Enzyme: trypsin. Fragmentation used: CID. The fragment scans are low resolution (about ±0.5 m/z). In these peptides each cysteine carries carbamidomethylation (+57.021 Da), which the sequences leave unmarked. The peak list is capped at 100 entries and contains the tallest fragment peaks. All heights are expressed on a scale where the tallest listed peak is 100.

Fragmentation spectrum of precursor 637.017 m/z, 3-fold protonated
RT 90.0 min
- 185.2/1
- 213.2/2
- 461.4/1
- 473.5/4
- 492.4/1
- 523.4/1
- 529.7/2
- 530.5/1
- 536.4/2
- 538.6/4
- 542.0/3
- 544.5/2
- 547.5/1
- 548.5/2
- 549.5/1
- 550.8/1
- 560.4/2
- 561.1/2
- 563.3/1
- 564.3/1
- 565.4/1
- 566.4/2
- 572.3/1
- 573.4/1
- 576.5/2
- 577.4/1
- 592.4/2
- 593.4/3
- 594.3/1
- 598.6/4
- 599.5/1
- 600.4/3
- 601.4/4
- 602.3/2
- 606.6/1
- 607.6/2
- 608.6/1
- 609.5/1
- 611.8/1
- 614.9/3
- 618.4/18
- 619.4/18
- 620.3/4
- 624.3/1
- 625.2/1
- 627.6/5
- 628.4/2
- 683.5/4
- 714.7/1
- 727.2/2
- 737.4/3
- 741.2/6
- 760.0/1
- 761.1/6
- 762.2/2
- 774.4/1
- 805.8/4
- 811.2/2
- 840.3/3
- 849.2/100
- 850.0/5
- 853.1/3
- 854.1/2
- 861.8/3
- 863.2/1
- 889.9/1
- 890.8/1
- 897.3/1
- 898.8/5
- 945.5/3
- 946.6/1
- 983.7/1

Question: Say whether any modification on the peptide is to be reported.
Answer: No, nothing to report.

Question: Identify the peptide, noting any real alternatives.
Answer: IVSEDGLIVTNAHVVTNK
Confidence: 99%
Competing matches: none

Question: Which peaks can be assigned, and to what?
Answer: y10(2+) (542.0), y5 (560.4), b6 (601.4), b6 M+1 (602.3), y13(2+) (683.5), y14(2+) (741.2), y16(2+) (849.2), y17(2+) (898.8)